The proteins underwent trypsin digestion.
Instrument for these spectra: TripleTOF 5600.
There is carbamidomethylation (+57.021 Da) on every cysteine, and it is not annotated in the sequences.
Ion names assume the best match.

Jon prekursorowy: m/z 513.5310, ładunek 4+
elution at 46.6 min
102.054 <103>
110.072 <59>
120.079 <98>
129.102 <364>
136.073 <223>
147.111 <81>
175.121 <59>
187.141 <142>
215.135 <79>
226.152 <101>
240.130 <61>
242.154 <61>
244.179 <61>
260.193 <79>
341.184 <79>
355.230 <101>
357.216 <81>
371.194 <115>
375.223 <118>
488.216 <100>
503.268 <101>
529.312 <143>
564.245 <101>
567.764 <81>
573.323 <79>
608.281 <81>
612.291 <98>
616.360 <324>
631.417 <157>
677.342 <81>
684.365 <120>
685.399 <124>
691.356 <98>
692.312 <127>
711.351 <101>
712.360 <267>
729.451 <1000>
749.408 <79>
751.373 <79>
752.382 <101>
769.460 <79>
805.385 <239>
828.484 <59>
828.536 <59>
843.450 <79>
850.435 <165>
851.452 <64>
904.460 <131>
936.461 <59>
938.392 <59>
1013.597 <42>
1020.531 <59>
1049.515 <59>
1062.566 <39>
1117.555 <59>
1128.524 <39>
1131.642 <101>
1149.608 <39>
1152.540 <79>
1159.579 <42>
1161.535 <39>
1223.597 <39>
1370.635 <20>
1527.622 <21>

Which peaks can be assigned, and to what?
147.111 is y1, 375.223 is y3, 616.360 is y5, 729.451 is y6, 1013.597 is y9, 573.323 is b5, 850.435 is b7, 1152.540 is b10, 1223.597 is b11, 612.291 is b11 2+, 129.102 is y1-H2O, 357.216 is y3-H2O, 567.764 is b10-H2O 2+, 187.141 is a2, 355.230 is LLQ internal, 371.194 is LQE internal, 102.054 is immonium E, 136.073 is immonium Y

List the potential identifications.
TLKTEYNSTNAVLLQEVK - very high

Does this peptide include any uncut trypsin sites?
1 (after K3).